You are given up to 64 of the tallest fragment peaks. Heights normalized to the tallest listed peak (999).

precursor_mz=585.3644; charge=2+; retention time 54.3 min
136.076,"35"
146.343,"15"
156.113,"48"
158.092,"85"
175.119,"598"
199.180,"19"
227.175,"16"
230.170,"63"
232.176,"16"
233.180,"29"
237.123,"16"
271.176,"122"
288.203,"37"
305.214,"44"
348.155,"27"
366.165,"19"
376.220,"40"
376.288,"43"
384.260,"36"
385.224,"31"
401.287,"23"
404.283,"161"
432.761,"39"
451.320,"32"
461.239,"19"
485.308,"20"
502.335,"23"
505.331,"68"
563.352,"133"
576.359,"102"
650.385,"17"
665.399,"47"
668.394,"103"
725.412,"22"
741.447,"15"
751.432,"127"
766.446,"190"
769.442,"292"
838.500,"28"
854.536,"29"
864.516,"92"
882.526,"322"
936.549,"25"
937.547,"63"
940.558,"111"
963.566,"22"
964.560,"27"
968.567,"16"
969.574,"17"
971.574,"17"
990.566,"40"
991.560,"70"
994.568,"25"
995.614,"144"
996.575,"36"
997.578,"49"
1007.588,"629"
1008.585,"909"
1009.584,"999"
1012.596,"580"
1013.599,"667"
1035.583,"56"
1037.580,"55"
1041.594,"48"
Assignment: (+304.21)-VTYTLLR
Confidence in the match: 0.99
Monoisotopic mass: 1168.7140 Da
Cleavages seen: 6 of 6
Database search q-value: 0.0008
Source protein: Electrogenic sodium bicarbonate cotransporter 1 (Slc4a4, O88343)
Position in protein: 204-210
Taxon: Mus musculus
Neutral mass: 1168.714 Da
What each peak is:
- 136.08: immonium Y
- 158.09: y1-NH3
- 175.12: y1
- 271.18: y2-NH3
- 288.20: y2
- 305.21: cleaved tag
- 348.16: internal TYT-H2O
- 366.17: internal TYT
- 376.29: a1
- 384.26: y3-NH3
- 401.29: y3
- 404.28: b1
- 485.31: y4-NH3
- 502.34: y4
- 505.33: b2
- 576.36: precursor-H2O 2+
- 650.39: b3-H2O
- 665.40: y5
- 668.39: b3
- 741.45: a4
- 751.43: b4-H2O
- 766.45: y6
- 769.44: b4
- 854.54: a5
- 864.52: b5-H2O
- 882.53: b5
- 995.61: b6

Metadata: Species sampled: Mus musculus. Sample conditions: extract: streptavidin-enriched biotinylated proteins; fraction: fraction 9. Protein digestion was performed with trypsin. Fragmentation method: HCD.